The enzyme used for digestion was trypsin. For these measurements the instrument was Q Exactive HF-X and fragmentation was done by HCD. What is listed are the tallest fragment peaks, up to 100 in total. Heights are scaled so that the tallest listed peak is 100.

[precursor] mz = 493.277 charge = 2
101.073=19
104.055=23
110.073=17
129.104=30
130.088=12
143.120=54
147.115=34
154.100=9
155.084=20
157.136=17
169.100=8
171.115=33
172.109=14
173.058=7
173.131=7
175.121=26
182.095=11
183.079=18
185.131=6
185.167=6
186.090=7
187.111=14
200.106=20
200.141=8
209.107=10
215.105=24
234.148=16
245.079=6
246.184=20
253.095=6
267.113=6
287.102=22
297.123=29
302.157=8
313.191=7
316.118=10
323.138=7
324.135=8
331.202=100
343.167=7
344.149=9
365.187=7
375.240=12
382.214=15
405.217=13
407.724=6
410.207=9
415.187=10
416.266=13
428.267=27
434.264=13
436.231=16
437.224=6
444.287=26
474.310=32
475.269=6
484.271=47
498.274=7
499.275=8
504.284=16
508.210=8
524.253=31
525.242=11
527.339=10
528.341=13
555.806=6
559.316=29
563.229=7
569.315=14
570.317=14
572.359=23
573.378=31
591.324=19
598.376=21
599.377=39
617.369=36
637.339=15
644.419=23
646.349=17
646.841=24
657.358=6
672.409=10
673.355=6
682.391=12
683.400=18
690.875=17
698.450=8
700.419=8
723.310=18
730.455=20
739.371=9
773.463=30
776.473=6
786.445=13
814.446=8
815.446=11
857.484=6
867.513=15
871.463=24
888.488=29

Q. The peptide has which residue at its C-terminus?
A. Lysine, K.

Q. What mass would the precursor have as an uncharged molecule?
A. Subtract 1.00728 from the m/z and multiply the result by 2: 984.539 Da.

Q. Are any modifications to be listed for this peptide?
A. Modifications to report: none.

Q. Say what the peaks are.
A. [(147.115, "y1"), (234.148, "y2"), (331.202, "y3"), (444.287, "y4"), (786.445, "y7"), (857.484, "y8"), (200.106, "b2"), (129.104, "y1-H2O"), (130.088, "y1-NH3"), (313.191, "y3-H2O"), (182.095, "b2-H2O"), (183.079, "b2-NH3"), (297.123, "b3-H2O"), (410.207, "b4-H2O"), (524.253, "b5-H2O"), (525.242, "b5-NH3"), (637.339, "b6-H2O"), (101.073, "a1"), (172.109, "a2"), (484.271, "prec-H2O++"), (343.167, "internal-DIN")]

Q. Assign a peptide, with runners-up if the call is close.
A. QADINIPSK
How sure: confident
Probably co-isolated: DGNVAVPVGR (2+), giving b2 173.058, y1 175.121, b3 287.102, y4 428.267, y5 527.339, y6 598.376